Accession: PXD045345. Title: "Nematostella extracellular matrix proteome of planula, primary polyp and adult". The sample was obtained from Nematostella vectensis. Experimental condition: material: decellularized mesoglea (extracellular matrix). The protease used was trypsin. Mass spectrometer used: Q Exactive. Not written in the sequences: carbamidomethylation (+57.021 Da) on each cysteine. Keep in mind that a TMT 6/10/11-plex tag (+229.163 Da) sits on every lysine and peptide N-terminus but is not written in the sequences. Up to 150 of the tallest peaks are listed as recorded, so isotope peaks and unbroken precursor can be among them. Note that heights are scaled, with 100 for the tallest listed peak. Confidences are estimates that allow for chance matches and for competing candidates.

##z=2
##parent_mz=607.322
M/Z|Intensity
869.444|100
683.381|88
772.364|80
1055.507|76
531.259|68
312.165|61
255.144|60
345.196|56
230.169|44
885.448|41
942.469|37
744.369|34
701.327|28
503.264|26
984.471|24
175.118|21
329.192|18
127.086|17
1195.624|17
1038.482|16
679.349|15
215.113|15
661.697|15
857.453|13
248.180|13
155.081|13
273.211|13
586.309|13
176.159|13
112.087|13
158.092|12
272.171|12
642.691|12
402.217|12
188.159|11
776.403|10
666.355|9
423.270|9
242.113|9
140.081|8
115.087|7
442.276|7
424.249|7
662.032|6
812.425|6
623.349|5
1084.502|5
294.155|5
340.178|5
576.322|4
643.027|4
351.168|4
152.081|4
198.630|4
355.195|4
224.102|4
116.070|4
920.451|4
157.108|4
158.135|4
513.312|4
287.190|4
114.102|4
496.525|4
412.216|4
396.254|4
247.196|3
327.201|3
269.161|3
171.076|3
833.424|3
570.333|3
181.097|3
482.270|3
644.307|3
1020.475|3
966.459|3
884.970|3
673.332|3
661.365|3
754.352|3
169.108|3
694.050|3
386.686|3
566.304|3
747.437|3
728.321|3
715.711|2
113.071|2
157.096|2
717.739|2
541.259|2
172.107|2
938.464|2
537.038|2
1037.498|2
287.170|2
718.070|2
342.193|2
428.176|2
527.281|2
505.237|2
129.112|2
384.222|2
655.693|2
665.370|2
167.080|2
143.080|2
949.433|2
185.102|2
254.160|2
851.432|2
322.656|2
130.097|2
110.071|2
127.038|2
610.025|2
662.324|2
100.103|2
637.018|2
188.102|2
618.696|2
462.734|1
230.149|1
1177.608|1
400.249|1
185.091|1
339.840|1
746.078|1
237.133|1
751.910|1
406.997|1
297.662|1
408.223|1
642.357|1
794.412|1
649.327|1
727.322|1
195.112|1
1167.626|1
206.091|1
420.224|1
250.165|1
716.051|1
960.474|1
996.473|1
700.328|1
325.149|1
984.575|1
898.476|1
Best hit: DGEP[+15.9949]GALGPR (90%)
Modifications: oxidation on P4 | Formula: C48[13C]4H85N14[15N]O18 | Calculated mass: 1212.6302 Da | Share of listed intensity explained: 64% | Bond coverage: 9 of 9 | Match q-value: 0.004 | From protein: Fibrillar collagen NC1 domain-containing protein (NEMVEDRAFT_v1g240903, A7RV65) | Protein positions: 891-900 | Organism: Nematostella vectensis | Observed mass: 1212.629 Da
Marked peaks:
175.118 y1
272.171 y2
329.192 y3
442.276 y4
513.312 y5
570.333 y6
683.381 y7
342.193 y7++
812.425 y8
869.444 y9
345.196 b1
402.217 b2
531.259 b3
644.307 b4
701.327 b5
772.364 b6
885.448 b7
942.469 b8
157.108 y1-H2O
158.092 y1-NH3
254.160 y2-H2O
255.144 y2-NH3
312.165 y3-NH3
666.355 y7-NH3
794.412 y8-H2O
851.432 y9-H2O
754.352 b6-H2O
503.264 a3
673.332 a5
744.369 a6
857.453 a7
127.086 int. GP-CO
143.080 int. P[+15.9949]G-CO
155.081 int. GP
171.076 int. P[+15.9949]G
242.113 int. P[+15.9949]GA
355.195 int. P[+15.9949]GAL
412.216 int. P[+15.9949]GALG
112.087 R-NH3 immonium
129.112 R immonium
230.169 whole tag